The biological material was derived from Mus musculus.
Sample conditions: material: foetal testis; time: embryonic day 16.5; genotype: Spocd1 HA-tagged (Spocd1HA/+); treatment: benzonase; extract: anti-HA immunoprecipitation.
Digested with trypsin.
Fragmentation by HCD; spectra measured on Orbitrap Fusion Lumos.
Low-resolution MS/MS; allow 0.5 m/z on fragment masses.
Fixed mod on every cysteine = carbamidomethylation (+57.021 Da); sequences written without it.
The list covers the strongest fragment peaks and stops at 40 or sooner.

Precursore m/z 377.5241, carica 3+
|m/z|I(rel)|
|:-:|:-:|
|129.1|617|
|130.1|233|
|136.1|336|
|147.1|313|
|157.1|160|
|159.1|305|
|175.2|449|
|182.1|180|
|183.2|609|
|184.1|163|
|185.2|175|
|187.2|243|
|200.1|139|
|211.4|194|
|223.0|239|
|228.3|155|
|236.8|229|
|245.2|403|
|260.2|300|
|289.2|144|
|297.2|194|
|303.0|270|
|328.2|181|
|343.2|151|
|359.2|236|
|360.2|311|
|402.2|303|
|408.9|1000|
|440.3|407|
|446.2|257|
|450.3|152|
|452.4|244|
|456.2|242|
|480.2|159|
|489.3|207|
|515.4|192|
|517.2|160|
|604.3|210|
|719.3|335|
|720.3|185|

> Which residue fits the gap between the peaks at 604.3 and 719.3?
Observed 115.0, residue mass 115.0, matched to aspartate (D).

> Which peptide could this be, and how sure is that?
QVSPDDWKR 99%

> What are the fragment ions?
157.1 y1-H2O+
159.1 imm(W)
175.2 y1+
200.1 a2+
245.2 y3++
297.2 b3-H2O+
303.0 y2+ or y4++
360.2 y5++
408.9 y6++
452.4 y7++
489.3 y3+
604.3 y4+
719.3 y5+
720.3 y5+ isotope

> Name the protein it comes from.
Unconventional myosin-VIIa (Myo7a, P97479), residues 2071 to 2079.